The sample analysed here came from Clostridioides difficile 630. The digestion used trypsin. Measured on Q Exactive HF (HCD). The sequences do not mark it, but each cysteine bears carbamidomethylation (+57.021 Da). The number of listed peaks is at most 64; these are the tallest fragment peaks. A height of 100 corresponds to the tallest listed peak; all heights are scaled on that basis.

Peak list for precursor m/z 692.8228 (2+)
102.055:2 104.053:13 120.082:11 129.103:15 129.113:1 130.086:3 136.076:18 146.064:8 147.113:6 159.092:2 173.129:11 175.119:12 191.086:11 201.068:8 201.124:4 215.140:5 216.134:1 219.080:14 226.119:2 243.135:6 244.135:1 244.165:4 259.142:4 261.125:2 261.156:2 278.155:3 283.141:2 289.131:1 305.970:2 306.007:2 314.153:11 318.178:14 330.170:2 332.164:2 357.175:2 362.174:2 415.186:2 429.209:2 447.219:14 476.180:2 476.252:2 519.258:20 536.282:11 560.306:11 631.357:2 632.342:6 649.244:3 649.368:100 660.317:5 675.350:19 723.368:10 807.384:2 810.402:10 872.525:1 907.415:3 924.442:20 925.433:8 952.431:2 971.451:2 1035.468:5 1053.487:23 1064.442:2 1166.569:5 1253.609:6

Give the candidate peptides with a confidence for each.
MSIENSYIEGNK
Probability correct: 0.99

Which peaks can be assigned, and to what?
Imm-E at 102.055 | Imm-M at 104.053 | y1-H2O at 129.103 | y1-NH3 at 130.086 | Imm-Y at 136.076 | y1 at 147.113 | internal-SI-CO at 173.129 | a2 at 191.086 | b2-H2O at 201.068 | internal-SI at 201.124 | internal-IE-CO at 215.140 | b2 at 219.080 | internal-IE at 243.135 | y2 at 261.156 | b3-H2O at 314.153 | y3 at 318.178 | b3 at 332.164 | internal-IEN at 357.175 | y4-H2O at 429.209 | y4 at 447.219 | y5 at 560.306 | y6 at 723.368 | y7 at 810.402 | y8-NH3 at 907.415 | y8 at 924.442 | y9-H2O at 1035.468 | y9 at 1053.487 | y10 at 1166.569 | y11 at 1253.609

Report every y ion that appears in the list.
y1, y2, y3, y4, y5, y6, y7, y8, y9, y10 and y11.

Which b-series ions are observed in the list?
b2 and b3.

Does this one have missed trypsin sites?
None.